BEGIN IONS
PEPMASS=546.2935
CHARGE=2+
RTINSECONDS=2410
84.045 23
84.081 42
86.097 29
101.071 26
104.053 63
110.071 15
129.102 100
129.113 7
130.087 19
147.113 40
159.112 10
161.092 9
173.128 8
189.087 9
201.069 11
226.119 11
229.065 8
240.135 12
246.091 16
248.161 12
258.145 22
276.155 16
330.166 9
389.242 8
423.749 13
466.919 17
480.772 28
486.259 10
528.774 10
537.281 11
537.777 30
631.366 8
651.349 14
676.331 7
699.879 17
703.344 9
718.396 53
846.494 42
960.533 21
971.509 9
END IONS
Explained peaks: 147.113 y1; 276.155 y2; 389.242 y3; 631.366 y5; 718.396 y6; 846.494 y7; 423.749 y7^2; 960.533 y8; 480.772 y8^2; 246.091 b2; 703.344 b6; 129.102 y1-H2O; 130.087 y1-NH3; 258.145 y2-H2O; 229.065 b2-NH3; 537.281 precursor-H2O^2; 537.777 precursor-NH3^2; 330.166 int(SEL); 84.045 imm E-H2O; 84.081 imm K-NH3; 86.097 imm L/I; 104.053 imm M
Peptide matches:
* MNKSELIEK (confidence 99%)
Calculated monoisotopic mass: 1090.5692 Da
Share of listed intensity explained: 74%
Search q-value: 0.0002
Neutral mass: 1090.572 Da
Order not fixed by the main ion series: E5-L6

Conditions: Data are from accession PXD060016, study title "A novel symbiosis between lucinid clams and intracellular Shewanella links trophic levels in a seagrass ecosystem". Metaproteomic study of gill tissue from the lucinid clam Loripes orbiculatus collected in intertidal seagrass meadows at two sites, characterising the sulfur-oxidizing symbiont and a novel intracellular Shewanella symbiont. Twenty specimens (10 per site) were analysed. Conditions of this sample: organism: Loripes orbiculatus with symbionts (Candidatus Thiodiazotropha taylori, Shewanella sp.); material: gill tissue; setting: intertidal seagrass sediment. Enzyme used for proteolysis: trypsin. Fragmentation was carried out by HCD, with Q Exactive HF as the instrument.